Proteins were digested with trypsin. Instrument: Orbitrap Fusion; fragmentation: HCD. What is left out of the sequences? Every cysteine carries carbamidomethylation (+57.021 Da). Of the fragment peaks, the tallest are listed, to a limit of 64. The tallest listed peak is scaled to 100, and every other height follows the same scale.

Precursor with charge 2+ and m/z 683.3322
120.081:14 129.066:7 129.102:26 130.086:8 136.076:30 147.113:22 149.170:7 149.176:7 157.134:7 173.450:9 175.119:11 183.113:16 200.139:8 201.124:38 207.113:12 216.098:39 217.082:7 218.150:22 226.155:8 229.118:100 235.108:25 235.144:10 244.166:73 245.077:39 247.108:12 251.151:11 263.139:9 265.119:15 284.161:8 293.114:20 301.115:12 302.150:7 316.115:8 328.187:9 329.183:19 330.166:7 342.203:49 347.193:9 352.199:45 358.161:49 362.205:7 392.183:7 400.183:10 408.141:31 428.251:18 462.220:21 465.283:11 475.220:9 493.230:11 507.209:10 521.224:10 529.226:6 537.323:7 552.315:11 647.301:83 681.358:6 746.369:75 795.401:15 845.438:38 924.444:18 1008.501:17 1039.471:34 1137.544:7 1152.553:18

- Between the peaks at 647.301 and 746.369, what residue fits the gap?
  Between the peaks lies a gap of 99.068, matching valine (V), for which the residue mass is 99.068.

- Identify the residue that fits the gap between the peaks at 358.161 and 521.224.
  It works out to 163.063, which fits tyrosine (Y) (residue mass 163.063).

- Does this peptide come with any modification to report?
  No, nothing to report.

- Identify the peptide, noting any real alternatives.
  LDEYVVGQDEAK
Match confidence: 0.99

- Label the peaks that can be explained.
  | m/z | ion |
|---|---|
| 229.12 | b2 |
| 647.30 | y6 |
| 746.37 | y7 |
| 358.16 | b3 |
| 245.08 | internal DE |
| 845.44 | y8 |
| 201.12 | a2 |
| 408.14 | internal DEY |
| 136.08 | immonium Y |
| 129.10 | y1-H2O |
| 147.11 | y1 |
| 218.15 | y2 |
| 462.22 | y4 |
| 293.11 | internal EY |
| 329.18 | y3-H2O |
| 1008.50 | y9 |
| 265.12 | internal EY-CO |
| 301.12 | internal GQD |
| 493.23 | a4 |
| 235.14 | internal YV-CO |
| 507.21 | internal DEYV |
| 521.22 | b4 |
| 400.18 | internal VGQD |
| 347.19 | y3 |
| 263.14 | internal YV |
| 130.09 | y1-NH3 |
| 316.12 | internal DEA |
| 200.14 | y2-H2O |
| 1137.54 | y10 |
| 217.08 | internal DE-CO |
| 330.17 | a3 |
| 392.18 | internal EYV |
| 362.21 | internal YVV |
Probably mixed in: TNIDENETYIR, 2+, precursor 684.33. Ions: y1 175.12, b2 216.10, y4 552.32, y5 681.36, y6 795.40, y7 924.44, y8 1039.47, y9 1152.55